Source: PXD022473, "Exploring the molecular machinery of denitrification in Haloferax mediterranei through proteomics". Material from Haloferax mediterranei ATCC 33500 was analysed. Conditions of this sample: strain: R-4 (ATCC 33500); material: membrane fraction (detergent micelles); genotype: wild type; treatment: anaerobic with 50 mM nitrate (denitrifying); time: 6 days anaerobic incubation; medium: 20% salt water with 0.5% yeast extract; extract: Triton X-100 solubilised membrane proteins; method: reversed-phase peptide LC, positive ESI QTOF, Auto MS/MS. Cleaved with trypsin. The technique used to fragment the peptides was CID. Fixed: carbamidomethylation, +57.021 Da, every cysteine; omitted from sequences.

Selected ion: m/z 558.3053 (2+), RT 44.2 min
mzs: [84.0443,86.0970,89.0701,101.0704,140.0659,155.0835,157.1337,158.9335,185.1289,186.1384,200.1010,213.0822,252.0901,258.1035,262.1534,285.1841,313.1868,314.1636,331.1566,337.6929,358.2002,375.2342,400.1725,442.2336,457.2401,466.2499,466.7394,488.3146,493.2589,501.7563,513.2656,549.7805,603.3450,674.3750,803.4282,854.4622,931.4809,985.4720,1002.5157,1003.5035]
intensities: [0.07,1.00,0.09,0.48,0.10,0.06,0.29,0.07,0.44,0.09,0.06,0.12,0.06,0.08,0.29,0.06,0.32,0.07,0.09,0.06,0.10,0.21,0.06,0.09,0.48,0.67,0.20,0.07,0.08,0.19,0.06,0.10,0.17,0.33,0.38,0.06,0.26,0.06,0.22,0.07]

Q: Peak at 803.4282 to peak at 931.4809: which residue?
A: The observed gap, 128.0527, agrees with the residue mass of glutamine (Q), 128.0586.

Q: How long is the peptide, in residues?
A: Number of residues: 10.

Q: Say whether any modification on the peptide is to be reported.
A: The answer is no.

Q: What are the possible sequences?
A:
- IAQEADLLSR: 99%

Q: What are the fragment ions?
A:
E-H2O immonium: 84.04
L/I immonium: 86.10
Q immonium: 101.07
a2: 157.13
b2: 185.13
AQ internal: 200.10
y2: 262.15
b3: 313.19
y6++: 337.69
y3: 375.23
b4: 442.23
y8-H2O++: 457.24
y8++: 466.25
y4: 488.31
y9-NH3++: 493.26
y9++: 501.76
b5: 513.27
y5: 603.35
y6: 674.38
y7: 803.43
b8: 854.46
y8: 931.48
y9: 1002.52

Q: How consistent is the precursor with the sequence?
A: The mass error is -2.0 ppm, as the calculated m/z is 558.3064.

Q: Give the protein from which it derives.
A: Small ribosomal subunit protein uS4 (rpsD, I3R8A8), residues 22 to 31.

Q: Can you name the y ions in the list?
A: y2, y3, y4, y5, y6, y7, y8 and y9.